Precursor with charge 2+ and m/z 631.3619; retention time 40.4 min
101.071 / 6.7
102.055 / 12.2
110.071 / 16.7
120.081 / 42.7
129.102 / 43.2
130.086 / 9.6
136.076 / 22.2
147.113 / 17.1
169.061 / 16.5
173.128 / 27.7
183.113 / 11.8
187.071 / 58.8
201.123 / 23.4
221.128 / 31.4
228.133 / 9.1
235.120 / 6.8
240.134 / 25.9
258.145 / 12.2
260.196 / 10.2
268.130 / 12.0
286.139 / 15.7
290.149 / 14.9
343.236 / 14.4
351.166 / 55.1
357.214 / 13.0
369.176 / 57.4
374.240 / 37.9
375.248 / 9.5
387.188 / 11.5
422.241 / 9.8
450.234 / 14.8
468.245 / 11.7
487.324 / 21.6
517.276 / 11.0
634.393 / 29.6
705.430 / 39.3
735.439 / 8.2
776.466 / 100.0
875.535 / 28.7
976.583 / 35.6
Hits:
  EGVTVAAFINLK, very strong, 99%
PTMs: none | Formula: C58H96N14O17 | Error: +1.2 ppm | Explained intensity: 76% | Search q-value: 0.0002 | Precursor neutral mass: 1260.709 Da
Fragment matches:
101.071 / 6.7 unknown
102.055 / 12.2 a1+
110.071 / 16.7 unknown
120.081 / 42.7 Imm-F
129.102 / 43.2 y1-H2O+
130.086 / 9.6 y1-NH3+
136.076 / 22.2 unknown
147.113 / 17.1 y1+
169.061 / 16.5 b2-H2O+
173.128 / 27.7 VT-CO internal
183.113 / 11.8 VT-H2O internal
187.071 / 58.8 b2+
201.123 / 23.4 VT internal
221.128 / 31.4 unknown
228.133 / 9.1 IN internal
235.120 / 6.8 unknown
240.134 / 25.9 unknown
258.145 / 12.2 a3+
260.196 / 10.2 y2+
268.130 / 12.0 b3-H2O+
286.139 / 15.7 b3+
290.149 / 14.9 AAF internal
343.236 / 14.4 unknown
351.166 / 55.1 unknown
357.214 / 13.0 y3-NH3+
369.176 / 57.4 b4-H2O+
374.240 / 37.9 y3+
375.248 / 9.5 unknown
387.188 / 11.5 b4+
422.241 / 9.8 unknown
450.234 / 14.8 unknown
468.245 / 11.7 b5-H2O+
487.324 / 21.6 y4+
517.276 / 11.0 unknown
634.393 / 29.6 y5+
705.430 / 39.3 y6+
735.439 / 8.2 unknown
776.466 / 100.0 y7+
875.535 / 28.7 y8+
976.583 / 35.6 y9+

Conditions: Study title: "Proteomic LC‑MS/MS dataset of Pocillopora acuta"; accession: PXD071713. The sample is from Pocillopora acuta. Sample details: material: whole larvae (pool of 10); time: stage 4 settler. Peptides were produced with trypsin as the protease. Acquisition: HCD on Q Exactive HF.